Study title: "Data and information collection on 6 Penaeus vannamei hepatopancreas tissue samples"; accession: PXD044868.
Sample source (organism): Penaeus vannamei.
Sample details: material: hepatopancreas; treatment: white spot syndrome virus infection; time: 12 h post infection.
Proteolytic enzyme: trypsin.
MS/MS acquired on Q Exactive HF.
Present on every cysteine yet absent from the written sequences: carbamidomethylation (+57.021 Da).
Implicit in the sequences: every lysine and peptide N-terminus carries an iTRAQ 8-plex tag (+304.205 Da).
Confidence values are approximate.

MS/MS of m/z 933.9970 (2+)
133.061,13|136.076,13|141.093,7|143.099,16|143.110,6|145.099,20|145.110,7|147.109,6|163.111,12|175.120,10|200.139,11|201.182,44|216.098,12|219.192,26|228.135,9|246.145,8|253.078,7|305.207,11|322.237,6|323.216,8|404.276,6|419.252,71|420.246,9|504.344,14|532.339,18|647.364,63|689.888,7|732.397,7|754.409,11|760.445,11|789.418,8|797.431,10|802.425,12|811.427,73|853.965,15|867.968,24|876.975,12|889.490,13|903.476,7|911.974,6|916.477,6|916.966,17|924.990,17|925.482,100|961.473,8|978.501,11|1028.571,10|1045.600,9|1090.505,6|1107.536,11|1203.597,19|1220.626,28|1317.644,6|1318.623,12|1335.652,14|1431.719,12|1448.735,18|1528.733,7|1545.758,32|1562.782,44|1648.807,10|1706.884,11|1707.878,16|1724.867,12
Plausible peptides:
- NLDIERPTYTNLN (confident, 99%)
Molecular formula: C74[13C]7H131N22[15N]O27 | Matched intensity: 60% | Precursor neutral mass: 1865.979 Da | Specificity: one end was not made by the enzyme
Marked peaks: 133.061: y1, 246.145: y2, 978.501: y8, 1107.536: y9, 1220.626: y10, 1335.652: y11, 1448.735: y12, 419.252: b1, 532.339: b2, 647.364: b3, 760.445: b4, 889.490: b5, 1045.600: b6, 754.409: b10^2+, 811.427: b11^2+, 867.968: b12^2+, 228.135: y2-18, 961.473: y8-17, 1090.505: y9-17, 1203.597: y10-17, 1317.644: y11-18, 1318.623: y11-17, 1431.719: y12-17, 1028.571: b6-17, 802.425: b11-18^2+, 504.344: a2, 924.990: prec-18^2+, 925.482: prec-17^2+, 216.098: int TN, 136.076: Y immonium